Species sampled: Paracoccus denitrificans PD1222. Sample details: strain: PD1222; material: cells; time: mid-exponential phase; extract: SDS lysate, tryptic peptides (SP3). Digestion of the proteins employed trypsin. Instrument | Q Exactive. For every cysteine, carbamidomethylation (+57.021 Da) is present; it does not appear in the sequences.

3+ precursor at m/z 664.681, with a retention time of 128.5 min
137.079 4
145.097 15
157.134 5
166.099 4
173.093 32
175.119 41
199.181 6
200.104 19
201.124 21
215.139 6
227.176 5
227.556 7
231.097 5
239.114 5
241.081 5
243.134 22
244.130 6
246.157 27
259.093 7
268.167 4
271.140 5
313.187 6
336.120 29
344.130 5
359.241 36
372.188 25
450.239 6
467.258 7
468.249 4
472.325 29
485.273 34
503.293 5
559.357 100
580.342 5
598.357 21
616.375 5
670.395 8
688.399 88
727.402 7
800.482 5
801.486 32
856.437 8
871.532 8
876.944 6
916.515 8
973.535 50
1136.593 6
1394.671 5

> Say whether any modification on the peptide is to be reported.
None.

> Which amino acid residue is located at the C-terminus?
Arginine, R.

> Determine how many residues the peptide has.
Number of residues: 18.

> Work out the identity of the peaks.
559.357 [y5] | 688.399 [y6] | 973.535 [y9] | 175.119 [y1] | 359.241 [y3] | 485.273 [b5] | 801.486 [y7] | 173.093 [b2] | 472.325 [y4] | 336.120 [internal YGD] | 246.157 [y2] | 372.188 [b4] | 243.134 [internal IE] | 598.357 [b6] | 201.124 [internal SL] | 200.104 [internal AQ] | 145.097 [a2] | 916.515 [y8] | 670.395 [y6-H2O] | 856.437 [b8] | 727.402 [b7] | 467.258 [b5-H2O] | 259.093 [internal EE] | 199.181 [internal LI-CO] | 1136.593 [y10] | 313.187 [internal AQL] | 244.130 [b3] | 215.139 [internal IE-CO] | 227.176 [internal LI] | 580.342 [b6-H2O] | 271.140 [internal AAQ] | 1394.671 [y12] | 241.081 [internal EE-H2O] | 231.097 [internal EE-CO] | 468.249 [b5-NH3]

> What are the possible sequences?
  TAAQLIEEYGDLESLLAR, probability 0.99

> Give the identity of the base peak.
The annotation at m/z 559.357 is y5, which stands for the last 5 residues (SLLAR), charge 1+.

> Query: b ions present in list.
b2, b3, b4, b5, b6, b7 and b8.

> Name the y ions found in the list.
y1, y2, y3, y4, y5, y6, y7, y8, y9, y10 and y12.